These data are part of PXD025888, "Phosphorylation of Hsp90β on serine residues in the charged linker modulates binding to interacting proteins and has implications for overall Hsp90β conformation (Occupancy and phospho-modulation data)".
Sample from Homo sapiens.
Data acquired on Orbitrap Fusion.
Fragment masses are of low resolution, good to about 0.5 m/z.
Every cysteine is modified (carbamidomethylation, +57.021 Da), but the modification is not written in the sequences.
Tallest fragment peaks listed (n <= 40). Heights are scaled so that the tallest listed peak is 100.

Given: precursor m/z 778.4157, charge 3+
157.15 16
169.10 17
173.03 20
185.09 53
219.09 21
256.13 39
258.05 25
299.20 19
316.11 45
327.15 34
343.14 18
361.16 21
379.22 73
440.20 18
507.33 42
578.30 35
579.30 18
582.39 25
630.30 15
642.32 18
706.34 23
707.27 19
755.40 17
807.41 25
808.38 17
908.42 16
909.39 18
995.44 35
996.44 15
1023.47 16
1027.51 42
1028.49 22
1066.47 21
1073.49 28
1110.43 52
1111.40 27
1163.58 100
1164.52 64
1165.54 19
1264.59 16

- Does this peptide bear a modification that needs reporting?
  Yes, list a heavy SILAC label on R24.

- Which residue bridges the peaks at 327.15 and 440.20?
  That is a gap of 113.05, so it matches leucine or isoleucine (L/I) (residue mass 113.08).

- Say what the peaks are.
  y3 +PPR(+10): 379.22
y5 +GA: 507.33
y6 +A: 578.30
y7 +Q: 706.34
y8 +T: 807.41
y9 +T: 908.42
y10 +S: 995.44
y11 +A: 1066.47
y12 +P: 1163.58
y12^2: 582.39
y13 +T: 1264.59
y23^2: 1110.43
b3 +LAA: 256.13
b4 +A: 327.15
b5 +I: 440.20
b8 +SEV: 755.40
y3-H2O: 361.16
a2: 157.15
a4: 299.20
y1 or b2: 185.09
y6 iso1: 579.30
y10 iso1: 996.44
y12 iso1: 1164.52

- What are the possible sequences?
  LAAAISEVVSQTPASTTQAGAPPR(+10) [99%]